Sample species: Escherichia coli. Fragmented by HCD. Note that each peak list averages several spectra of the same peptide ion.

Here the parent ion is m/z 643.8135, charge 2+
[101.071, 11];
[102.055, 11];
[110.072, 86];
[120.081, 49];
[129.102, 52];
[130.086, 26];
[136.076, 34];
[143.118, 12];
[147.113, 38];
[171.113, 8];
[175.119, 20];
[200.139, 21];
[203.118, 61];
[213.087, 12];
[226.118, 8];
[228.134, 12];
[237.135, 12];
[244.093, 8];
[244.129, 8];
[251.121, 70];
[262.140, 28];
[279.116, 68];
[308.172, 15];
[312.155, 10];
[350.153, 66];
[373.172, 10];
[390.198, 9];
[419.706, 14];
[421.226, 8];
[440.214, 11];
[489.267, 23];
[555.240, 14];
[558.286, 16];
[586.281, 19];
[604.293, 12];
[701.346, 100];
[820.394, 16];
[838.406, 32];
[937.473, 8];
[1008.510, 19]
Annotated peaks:
y1 +K	147.11
y2 +D	262.14
y3 +Q	390.20
y4 +V	489.27
y5 +D	604.29
y6 +P	701.35
y7 +H	838.41
y7^2+	419.71
y8 +V	937.47
y9 +A	1008.51
b2 +FM	279.12
b3 +A	350.15
b5 +VH	586.28
y1-H2O	129.10
y1-NH3	130.09
y2-H2O	244.13
y3-NH3	373.17
y7-H2O	820.39
b8-H2O^2+	440.21
a2	251.12
a5	558.29
int(AV-CO)	143.12
int(AV)	171.11
int(VQ-CO)	200.14
int(PD)	213.09
int(VQ)	228.13
int(VH)	237.14
int(QD)	244.09
int(AVH)	308.17
int(PDV)	312.16
int(PDVQD)	555.24
imm. Q	101.07
imm. H	110.07
imm. F	120.08
Proposed peptide: FMAVHPDVQDK, probability 99%
Modified residues: none
Formula: C57H87N15O17S
Monoisotopic mass: 1285.6125 Da
Bonds covered: 9 of 10
Protein's organism: Escherichia coli